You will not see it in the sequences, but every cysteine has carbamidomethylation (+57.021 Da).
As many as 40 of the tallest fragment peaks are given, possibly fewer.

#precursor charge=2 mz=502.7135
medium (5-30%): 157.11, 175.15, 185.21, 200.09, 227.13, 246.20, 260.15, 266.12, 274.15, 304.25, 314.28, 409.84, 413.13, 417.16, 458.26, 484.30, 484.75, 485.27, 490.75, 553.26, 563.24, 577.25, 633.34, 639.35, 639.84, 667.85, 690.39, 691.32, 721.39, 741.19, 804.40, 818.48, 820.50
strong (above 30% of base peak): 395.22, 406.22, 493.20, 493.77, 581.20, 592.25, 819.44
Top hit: EGPEWCAR (99%)
Molecular formula: C42H61N13O14S
Calculated mass: 1003.4182 Da
Error: -5.7 ppm
Intensity explained: 51%
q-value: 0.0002
Species: Prymnesium parvum
Ion assignments:
157.11  y1-18
175.15  y1
246.20  y2
266.12  b3-18
395.22  b4-18
406.22  y3
409.84  y6^2
413.13  b4
493.77  precursor-18^2
581.20  b5-18
592.25  y4
721.39  y5
818.48  y6

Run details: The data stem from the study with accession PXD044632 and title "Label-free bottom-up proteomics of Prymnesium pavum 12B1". The sample material stems from Prymnesium parvum. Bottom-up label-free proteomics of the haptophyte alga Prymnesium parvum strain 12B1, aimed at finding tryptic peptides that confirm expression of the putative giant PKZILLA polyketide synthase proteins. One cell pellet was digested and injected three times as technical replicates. Conditions of this sample: strain: 12B1; material: lyophilized cell pellet; extract: tryptic peptides (urea/SDS lysate). The protease used was trypsin. Setup: Orbitrap Fusion, CID. Fragment m/z values are accurate only to about 0.5.